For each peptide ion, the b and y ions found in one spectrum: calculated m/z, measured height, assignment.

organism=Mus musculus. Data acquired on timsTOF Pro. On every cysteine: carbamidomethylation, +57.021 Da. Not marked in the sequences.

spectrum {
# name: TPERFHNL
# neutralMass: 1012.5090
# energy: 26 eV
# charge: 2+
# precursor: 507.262
m/e                  RelativeIntensity %  assignment
768.379              100.0                b6
631.320              97.6                 b5
815.416              82.9                 y6
912.469              81.7                 y7
383.204              63.4                 y3
484.251              25.6                 b4
882.422              21.9                 b7
686.373              11.0                 y5
}

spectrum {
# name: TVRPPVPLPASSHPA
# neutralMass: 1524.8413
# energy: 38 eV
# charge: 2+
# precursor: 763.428
m/e                  RelativeIntensity %  assignment
650.398              100.0                b6
324.167              92.6                 y3
860.535              86.8                 b8
666.321              77.9                 y7
357.224              75.0                 b3
569.268              75.0                 y6
747.451              55.9                 b7
779.405              26.5                 y8
876.457              14.7                 y9
}

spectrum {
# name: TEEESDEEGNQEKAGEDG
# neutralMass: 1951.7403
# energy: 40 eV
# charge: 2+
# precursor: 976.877
m/e                  RelativeIntensity %  assignment
360.140              100.0                b3
448.167              96.0                 y5
576.215              94.7                 b5
833.364              73.7                 y8
377.130              64.5                 y4
489.183              64.5                 b4
705.305              63.1                 y7
820.284              63.1                 b7
691.242              60.5                 b6
576.262              59.2                 y6
1006.348             35.5                 b9
1004.428             27.6                 y10
949.327              11.8                 b8
}